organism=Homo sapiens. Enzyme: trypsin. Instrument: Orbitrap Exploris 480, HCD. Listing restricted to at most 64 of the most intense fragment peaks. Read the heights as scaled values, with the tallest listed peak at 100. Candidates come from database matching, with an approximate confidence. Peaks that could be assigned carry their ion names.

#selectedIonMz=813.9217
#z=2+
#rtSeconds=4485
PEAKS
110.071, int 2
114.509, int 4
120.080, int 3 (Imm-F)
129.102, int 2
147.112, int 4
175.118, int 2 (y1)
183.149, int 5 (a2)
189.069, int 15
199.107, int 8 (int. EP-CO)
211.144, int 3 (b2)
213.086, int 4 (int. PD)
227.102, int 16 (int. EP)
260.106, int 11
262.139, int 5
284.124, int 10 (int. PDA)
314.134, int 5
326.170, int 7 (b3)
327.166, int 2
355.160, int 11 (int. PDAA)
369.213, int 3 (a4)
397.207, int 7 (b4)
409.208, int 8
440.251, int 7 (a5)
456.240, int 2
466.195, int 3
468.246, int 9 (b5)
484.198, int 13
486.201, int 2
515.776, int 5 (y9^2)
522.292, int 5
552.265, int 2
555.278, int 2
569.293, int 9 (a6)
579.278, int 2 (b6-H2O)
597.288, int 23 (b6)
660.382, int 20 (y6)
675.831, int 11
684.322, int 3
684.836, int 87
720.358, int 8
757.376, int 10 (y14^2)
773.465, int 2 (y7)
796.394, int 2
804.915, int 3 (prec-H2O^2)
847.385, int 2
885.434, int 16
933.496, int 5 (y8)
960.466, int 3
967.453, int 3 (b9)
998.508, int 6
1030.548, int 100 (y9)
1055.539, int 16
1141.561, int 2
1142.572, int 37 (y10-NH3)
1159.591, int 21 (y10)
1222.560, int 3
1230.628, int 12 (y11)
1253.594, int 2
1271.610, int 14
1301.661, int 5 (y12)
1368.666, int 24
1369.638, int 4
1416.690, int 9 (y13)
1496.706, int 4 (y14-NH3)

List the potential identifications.
LPDAAEPC[Carbamidomethyl]LPGALFR (prob. 99%)
Apparently also in the isolation window: MGAPESGLAEYLFDK, 2+, precursor 814.38. Ions: y1 147.112, b2 189.069, b3 260.106, y2 262.139, y3 409.208, b5 486.201, y4 522.292, y7 885.434, y9 1055.539, y11 1271.610, y12 1368.666